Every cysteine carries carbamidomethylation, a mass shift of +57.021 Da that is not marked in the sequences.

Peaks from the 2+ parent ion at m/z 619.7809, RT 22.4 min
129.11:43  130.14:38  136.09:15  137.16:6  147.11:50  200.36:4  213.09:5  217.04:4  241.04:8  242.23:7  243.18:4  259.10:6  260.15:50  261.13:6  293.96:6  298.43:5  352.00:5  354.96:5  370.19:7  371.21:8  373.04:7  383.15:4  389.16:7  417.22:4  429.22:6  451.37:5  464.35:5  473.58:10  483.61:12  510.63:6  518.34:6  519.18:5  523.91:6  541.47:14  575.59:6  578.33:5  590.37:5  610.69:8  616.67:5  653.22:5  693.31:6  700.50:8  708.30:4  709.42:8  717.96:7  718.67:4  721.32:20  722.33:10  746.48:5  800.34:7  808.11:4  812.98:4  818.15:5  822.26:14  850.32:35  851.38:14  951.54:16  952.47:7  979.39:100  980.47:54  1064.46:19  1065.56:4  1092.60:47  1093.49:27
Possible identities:
  [Formyl]-EDRYEEEIK (confidence 0.65)
Precursor neutral mass: 1237.547 Da
Explained peaks:
129.11:43[y1-H2O]  130.14:38[?]  136.09:15[Y immonium]  137.16:6[?]  147.11:50[y1]  200.36:4[?]  213.09:5[?]  217.04:4[?]  241.04:8[?]  242.23:7[?]  243.18:4[?]  259.10:6[?]  260.15:50[y2]  261.13:6[?]  293.96:6[?]  298.43:5[?]  352.00:5[?]  354.96:5[?]  370.19:7[?]  371.21:8[y3-H2O]  373.04:7[?]  383.15:4[?]  389.16:7[y3]  417.22:4[?]  429.22:6[b3]  451.37:5[?]  464.35:5[?]  473.58:10[?]  483.61:12[y7²⁺]  510.63:6[?]  518.34:6[y4]  519.18:5[?]  523.91:6[?]  541.47:14[y8²⁺]  575.59:6[?]  578.33:5[?]  590.37:5[?]  610.69:8[precursor-H2O²⁺]  616.67:5[?]  653.22:5[?]  693.31:6[a5]  700.50:8[?]  708.30:4[?]  709.42:8[?]  717.96:7[?]  718.67:4[?]  721.32:20[b5]  722.33:10[b5 M+1]  746.48:5[?]  800.34:7[?]  808.11:4[?]  812.98:4[?]  818.15:5[?]  822.26:14[a6]  850.32:35[b6]  851.38:14[b6 M+1]  951.54:16[?]  952.47:7[?]  979.39:100[b7]  980.47:54[b7 M+1]  1064.46:19[y8-NH3 or a8]  1065.56:4[?]  1092.60:47[b8]  1093.49:27[b8 M+1]

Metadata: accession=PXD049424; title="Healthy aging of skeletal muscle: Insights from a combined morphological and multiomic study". Taxonomy: Homo sapiens. Label-free proteomic profiling of healthy human skeletal muscle biopsies from two groups, to describe molecular differences in muscle under physiological conditions. The proteomes of the two groups were compared as part of a combined morphological, transcriptomic and proteomic study. Experimental condition: material: skeletal muscle biopsy; clinical group: healthy (no neuromuscular disorder); extract: whole tissue protein lysate, tryptic digest. Proteins were subjected to digestion with trypsin. Note that the data were acquired on Orbitrap Fusion Lumos with HCD fragmentation. Fragment masses are of low resolution, good to about 0.5 m/z.